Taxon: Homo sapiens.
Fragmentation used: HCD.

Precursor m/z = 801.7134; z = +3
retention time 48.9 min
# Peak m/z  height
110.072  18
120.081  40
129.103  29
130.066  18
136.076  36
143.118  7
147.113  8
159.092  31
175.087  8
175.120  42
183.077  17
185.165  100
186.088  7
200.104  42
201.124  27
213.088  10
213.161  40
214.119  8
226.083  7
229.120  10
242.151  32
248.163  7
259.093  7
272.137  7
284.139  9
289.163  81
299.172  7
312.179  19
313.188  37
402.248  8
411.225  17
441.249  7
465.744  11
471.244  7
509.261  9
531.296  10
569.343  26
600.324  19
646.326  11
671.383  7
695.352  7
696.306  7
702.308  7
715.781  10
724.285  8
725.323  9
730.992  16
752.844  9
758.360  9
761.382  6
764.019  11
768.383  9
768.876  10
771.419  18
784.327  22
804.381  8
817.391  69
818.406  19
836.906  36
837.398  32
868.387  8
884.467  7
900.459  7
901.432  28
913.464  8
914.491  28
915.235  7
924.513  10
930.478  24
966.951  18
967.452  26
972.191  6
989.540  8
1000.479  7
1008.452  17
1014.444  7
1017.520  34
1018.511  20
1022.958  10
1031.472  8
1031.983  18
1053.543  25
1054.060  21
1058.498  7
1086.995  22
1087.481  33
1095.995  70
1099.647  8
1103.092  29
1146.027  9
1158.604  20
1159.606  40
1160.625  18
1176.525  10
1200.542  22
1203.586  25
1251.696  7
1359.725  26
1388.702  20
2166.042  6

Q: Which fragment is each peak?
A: 175.120 is y1+ +R, 289.163 is y2+ +N, 646.326 is y5+ +NKD, 817.391 is y7+ +GN, 930.478 is y8+ +L, 465.744 is y8++, 1017.520 is y9+ +S, 509.261 is y9++, 1203.586 is y10+ +W, 1388.702 is y12+ +GQ, 768.383 is y13++ +F, 836.906 is y14++ +H, 901.432 is y15++ +E, 966.951 is y16++ +M, 1031.472 is y17++ +E, 1095.995 is y18++ +E, 730.992 is y18+++, 764.019 is y19+++ +V, 213.161 is b2+ +LV, 471.244 is b4+ +EE, 868.387 is b7+ +MEH, 1200.542 is b10+ +FGQ, 1000.479 is b17++, 272.137 is y2-NH3+, 913.464 is y8-NH3+, 1022.958 is y17-NH3++, 1086.995 is y18-H2O++, 1087.481 is y18-NH3++, 185.165 is a2+, 186.088 is GQ internal, 201.124 is SL internal, 229.120 is VE internal, 259.093 is EE internal, 110.072 is immonium H, 120.081 is immonium F, 159.092 is immonium W, 967.452 is y16++ 13C, 1031.983 is y17++ 13C

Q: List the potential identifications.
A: LVEEMEHFGQWSLGNNKDNR
Confidence in the match: 99%
Runners-up: none in contention